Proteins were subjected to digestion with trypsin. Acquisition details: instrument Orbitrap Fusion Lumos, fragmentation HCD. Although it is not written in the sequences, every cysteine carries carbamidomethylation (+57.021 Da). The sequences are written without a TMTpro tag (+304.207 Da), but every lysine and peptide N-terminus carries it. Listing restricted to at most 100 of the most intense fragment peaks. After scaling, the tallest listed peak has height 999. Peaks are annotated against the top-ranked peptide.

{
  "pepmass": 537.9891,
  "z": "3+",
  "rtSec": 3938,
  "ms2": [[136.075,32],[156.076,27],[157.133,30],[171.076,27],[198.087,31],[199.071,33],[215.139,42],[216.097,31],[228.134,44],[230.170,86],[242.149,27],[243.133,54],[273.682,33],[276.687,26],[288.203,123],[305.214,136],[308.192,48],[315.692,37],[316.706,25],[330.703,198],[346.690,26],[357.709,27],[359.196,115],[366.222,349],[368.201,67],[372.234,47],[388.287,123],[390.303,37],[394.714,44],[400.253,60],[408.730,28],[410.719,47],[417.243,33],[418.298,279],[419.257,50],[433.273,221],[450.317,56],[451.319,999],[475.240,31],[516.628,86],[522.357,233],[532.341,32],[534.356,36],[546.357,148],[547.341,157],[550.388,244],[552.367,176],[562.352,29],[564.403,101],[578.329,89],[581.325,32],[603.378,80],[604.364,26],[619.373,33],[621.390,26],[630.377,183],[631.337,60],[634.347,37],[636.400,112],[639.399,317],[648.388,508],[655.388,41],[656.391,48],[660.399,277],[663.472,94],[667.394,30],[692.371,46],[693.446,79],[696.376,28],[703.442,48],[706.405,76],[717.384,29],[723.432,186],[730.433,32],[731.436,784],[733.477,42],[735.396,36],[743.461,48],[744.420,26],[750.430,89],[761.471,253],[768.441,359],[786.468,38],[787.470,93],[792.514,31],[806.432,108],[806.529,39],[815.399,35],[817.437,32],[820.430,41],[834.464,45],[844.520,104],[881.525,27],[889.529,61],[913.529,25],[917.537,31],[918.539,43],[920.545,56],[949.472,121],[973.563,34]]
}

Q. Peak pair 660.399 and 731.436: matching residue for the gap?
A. It works out to 71.037, which fits alanine (A) (residue mass 71.037).

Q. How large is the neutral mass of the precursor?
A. Computed: 1610.945 Da. Method: (m/z − 1.00728) × 3.

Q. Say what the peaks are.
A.
y2^2 276.687
cleaved tag 305.214
b1 433.273
y1 451.319
y2-18 534.356
b2 546.357
y2 552.367
y3-18 621.390
y3 639.399
b3 660.399
a4 703.442
b4 731.436
y4-18 750.430
y4 768.441
b5 844.520
y5 881.525
b6 973.563

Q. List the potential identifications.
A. QLNAIESTK
P(correct): 99%

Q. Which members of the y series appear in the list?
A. y1, y2, y3, y4 and y5.

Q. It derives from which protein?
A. PHD finger protein 3 (PHF3, Q92576), residues 450 to 458.

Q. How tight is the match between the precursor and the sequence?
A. The calculated m/z equals 537.9902; accordingly, the error equals -2.1 ppm.